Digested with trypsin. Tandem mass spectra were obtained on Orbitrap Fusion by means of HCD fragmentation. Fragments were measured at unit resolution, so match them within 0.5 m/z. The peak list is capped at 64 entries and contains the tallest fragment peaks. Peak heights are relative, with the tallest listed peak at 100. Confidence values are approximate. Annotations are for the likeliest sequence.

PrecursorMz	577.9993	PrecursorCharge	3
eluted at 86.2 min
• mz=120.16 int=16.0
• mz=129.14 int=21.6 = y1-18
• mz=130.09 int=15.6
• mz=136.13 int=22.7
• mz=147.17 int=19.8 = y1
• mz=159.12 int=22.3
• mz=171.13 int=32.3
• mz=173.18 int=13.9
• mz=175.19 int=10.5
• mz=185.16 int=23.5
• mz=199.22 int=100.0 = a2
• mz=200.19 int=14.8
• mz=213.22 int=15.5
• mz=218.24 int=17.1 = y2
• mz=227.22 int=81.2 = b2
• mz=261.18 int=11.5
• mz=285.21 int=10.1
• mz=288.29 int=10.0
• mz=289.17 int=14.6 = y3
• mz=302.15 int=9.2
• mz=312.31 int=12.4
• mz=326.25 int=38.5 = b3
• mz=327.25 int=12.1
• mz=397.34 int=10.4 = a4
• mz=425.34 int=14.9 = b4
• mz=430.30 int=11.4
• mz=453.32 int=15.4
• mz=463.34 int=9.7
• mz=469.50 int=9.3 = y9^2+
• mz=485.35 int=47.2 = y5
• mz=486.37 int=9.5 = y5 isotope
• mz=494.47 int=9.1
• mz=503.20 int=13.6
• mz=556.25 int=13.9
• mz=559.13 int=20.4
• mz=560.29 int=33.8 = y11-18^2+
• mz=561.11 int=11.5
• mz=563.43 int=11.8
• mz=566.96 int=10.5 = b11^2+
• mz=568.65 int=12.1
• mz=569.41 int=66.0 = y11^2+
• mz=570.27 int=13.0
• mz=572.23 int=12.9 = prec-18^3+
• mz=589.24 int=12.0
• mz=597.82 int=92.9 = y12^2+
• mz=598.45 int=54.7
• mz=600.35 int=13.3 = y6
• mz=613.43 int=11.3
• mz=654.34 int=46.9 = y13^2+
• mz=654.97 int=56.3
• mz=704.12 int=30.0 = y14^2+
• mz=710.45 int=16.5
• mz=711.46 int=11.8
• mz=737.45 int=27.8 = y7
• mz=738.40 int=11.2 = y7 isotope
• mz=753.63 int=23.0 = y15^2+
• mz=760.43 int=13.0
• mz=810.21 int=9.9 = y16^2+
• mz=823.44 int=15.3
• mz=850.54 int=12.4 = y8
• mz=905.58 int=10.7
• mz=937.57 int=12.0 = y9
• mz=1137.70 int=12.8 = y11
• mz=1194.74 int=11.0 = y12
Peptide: LLVVIGPCSIHDPVAAK - 0.90